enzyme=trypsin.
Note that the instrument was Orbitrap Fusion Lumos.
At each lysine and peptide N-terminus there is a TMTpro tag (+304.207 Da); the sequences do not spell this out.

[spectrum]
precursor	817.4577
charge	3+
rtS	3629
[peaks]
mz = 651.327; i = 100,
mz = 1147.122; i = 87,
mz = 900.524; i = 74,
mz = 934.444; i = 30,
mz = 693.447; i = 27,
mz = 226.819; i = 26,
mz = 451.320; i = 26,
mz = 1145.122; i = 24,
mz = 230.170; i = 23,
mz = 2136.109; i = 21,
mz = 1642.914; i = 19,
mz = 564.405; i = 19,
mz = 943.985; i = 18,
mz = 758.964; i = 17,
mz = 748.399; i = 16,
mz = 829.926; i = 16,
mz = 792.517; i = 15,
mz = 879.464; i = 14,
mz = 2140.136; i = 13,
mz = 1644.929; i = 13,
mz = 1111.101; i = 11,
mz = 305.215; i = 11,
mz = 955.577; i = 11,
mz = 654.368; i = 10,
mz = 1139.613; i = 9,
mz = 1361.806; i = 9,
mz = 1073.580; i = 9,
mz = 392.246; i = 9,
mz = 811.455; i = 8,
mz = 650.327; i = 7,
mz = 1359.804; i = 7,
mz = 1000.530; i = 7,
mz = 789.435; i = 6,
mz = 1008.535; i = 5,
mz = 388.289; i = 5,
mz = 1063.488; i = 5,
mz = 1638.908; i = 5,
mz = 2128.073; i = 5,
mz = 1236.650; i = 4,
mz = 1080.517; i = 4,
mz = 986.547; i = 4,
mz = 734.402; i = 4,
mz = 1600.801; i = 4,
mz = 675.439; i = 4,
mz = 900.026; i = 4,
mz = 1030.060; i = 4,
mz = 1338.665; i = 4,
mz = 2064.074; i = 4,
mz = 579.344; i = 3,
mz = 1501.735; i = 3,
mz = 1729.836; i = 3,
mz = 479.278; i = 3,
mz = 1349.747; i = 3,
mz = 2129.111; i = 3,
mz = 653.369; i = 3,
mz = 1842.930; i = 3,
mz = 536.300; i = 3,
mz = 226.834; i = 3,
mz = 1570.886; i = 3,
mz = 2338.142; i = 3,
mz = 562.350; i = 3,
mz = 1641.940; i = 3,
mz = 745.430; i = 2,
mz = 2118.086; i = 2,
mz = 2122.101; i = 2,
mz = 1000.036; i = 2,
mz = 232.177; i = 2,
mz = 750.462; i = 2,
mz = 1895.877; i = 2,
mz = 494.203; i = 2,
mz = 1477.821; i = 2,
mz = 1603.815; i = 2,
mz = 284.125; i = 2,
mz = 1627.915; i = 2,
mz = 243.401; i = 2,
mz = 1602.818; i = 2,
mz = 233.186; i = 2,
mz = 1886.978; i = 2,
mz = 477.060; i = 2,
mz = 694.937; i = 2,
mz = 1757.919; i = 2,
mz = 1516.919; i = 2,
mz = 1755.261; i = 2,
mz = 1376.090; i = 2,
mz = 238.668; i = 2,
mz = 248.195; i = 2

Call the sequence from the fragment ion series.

Neutral precursor mass: 2449.351 Da, from m/z 817.4577 at charge 3+.

The y-ion series, read from the C-terminus, with a start of 19.018 (water plus a proton):
y1 451.320: +432.302 = K(+304.21)
y2 564.405: +113.085 = L/I
y3 693.447: +129.042 = E
y4 792.517: +99.070 = V
y5 955.577: +163.060 = Y
y7 1516.919: +561.342 = a gap consistent with E + K(+304.21)
Taking the last y ion from MH+ leaves 933.44 = a gap (residues unknown)

b ladder as read from the N-terminus, with a proton (1.007) as the base:
b1 392.246: +391.239 = S with the terminal +304.21
b2 479.278: +87.032 = S
b3 536.300: +57.022 = G
b4 651.327: +115.027 = D
b 934.444: +283.117 = a gap consistent with P + W
b 1063.488: +129.044 = tentatively E
b 1757.919: +694.431 = a gap (residues unknown)
b 1886.978: +129.059 = E
(MH+ - H2O) less the final b ion: 545.37 = a gap consistent with K(+304.21) + L/I

Across the two ladders, b 1063.488 to the complement of y 955.577: 432.30 = K(+304.21)

Partial sequence: SSGD<gap 283.117><gap 129.044>KYVELK. Any L could be I.

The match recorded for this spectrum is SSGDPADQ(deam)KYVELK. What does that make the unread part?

283.117: PAD, 283.117 by calculation
129.044: Q(deam), 129.043 by calculation
Whole peptide: calculated 2449.352 Da, measured 2449.351.

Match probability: 99%
Peak annotations: 284.125 -> int(DPA), 305.215 -> whole tag, 392.246 -> b(1), 451.320 -> y(1), 479.278 -> b(2), 536.300 -> b(3), 562.350 -> int(Q(deam)K), 564.405 -> y(2), 651.327 -> b(4), 675.439 -> y(3)-H2O, 693.447 -> y(3), 748.399 -> b(9)++, 758.964 -> y(7)++, 792.517 -> y(4), 811.455 -> precursor-H2O+++, 829.926 -> b(10)++, 879.464 -> b(11)++, 900.524 -> y(10)++, 934.444 -> b(7), 943.985 -> b(12)++, 955.577 -> y(5), 986.547 -> y(12)++, 1000.530 -> b(13)++, 1008.535 -> int(PADQ(deam)KY), 1030.060 -> y(13)++, 1063.488 -> b(8), 1516.919 -> y(7), 1757.919 -> b(11), 1886.978 -> b(12)